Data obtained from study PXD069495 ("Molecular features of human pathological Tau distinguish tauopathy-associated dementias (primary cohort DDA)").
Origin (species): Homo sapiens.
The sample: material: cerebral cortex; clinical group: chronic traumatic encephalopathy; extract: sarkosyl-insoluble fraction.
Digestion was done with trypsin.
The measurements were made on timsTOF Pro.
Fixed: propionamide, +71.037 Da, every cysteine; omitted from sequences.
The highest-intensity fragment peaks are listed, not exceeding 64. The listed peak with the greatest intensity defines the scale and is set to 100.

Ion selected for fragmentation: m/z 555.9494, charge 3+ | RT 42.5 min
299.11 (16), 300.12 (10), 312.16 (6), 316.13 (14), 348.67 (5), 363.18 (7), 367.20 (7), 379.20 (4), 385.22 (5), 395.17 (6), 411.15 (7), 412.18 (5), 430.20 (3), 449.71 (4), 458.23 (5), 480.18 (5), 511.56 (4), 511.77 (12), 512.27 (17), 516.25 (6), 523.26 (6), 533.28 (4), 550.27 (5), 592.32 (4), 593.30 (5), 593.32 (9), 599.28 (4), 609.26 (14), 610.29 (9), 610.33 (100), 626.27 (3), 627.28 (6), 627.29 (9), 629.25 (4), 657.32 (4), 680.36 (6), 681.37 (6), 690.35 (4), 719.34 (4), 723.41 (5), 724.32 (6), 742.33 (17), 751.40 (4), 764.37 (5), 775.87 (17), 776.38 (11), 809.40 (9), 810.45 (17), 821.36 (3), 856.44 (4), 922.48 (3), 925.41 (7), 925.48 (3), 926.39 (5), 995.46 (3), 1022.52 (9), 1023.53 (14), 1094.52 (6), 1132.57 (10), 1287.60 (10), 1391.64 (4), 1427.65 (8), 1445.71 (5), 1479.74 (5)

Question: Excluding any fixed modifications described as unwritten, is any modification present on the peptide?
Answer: None to report.

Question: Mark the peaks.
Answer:
  300.12 internal-PDS
  316.13 b2
  363.18 internal-PQH
  367.20 y3-18
  385.22 y3
  511.77 y9^2+
  516.25 b4
  550.27 prec-17^3+
  592.32 y5-18
  593.30 y5-17
  610.33 y5
  627.28 b5-17
  723.41 y6
  724.32 b6-17
  810.45 y7
  925.41 b8-18
  925.48 y8
  926.39 b8-17
  1022.52 y9
  1132.57 y10-18
  1479.74 y13

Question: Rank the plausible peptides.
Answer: WELSQPDSIPQHTK [very strong, 99%]